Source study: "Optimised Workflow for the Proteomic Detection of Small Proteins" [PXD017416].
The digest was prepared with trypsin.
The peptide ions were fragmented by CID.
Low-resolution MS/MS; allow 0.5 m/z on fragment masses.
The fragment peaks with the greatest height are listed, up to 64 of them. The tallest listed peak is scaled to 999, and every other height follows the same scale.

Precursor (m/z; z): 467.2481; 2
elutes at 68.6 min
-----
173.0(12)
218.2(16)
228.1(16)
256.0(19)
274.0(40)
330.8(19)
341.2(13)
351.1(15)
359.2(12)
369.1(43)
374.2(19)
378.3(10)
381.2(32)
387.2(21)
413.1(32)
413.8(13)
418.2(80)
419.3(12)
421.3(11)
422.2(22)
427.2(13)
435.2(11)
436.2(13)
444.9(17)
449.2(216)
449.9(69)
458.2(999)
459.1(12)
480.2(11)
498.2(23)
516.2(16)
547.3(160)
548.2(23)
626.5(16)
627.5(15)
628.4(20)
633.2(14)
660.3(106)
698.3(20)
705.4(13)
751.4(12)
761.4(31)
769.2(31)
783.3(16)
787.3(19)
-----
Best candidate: DGTLESLAK - 0.99
Calculated mass: 932.4815 Da | Error: +0.2 ppm | Explained intensity: 69% | Neutral mass: 932.482 Da | Cleavage: one end was not made by the enzyme | Order not shown by the fragments: D1-G2, S6-K9
Fragment assignments:
p-H2O++	458.2
y5	547.3
y6	660.3
y4	418.2
b4-H2O	369.1
b3	274.0
y7++	381.2
y7	761.4
b8-H2O	769.2
y5 isotope	548.2
b5-H2O	498.2
b4	387.2
b7-H2O	698.3
y4 isotope	419.3